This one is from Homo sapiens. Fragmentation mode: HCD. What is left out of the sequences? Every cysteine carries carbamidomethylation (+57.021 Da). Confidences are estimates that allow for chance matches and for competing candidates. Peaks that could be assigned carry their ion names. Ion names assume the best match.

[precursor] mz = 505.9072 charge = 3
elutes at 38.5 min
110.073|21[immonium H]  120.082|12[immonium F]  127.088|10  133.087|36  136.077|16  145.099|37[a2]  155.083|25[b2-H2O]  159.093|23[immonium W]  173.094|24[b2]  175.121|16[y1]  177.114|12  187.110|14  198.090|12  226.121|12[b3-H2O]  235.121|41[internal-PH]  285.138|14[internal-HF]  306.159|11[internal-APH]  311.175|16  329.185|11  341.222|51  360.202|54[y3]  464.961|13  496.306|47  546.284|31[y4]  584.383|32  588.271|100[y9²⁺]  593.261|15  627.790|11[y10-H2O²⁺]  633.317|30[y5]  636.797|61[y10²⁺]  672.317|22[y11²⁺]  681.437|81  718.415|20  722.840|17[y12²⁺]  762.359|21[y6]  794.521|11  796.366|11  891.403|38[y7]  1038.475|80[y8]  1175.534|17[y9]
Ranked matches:
1. ATAPHFEESWGQR	99%
Modified residues: none
Chemical formula: C67H94N20O21
Calculated mass: 1514.6902 Da
Precursor error: +6.3 ppm
Matched intensity: 64%
Measured neutral mass: 1514.700 Da
Order taken from the database: G11-Q12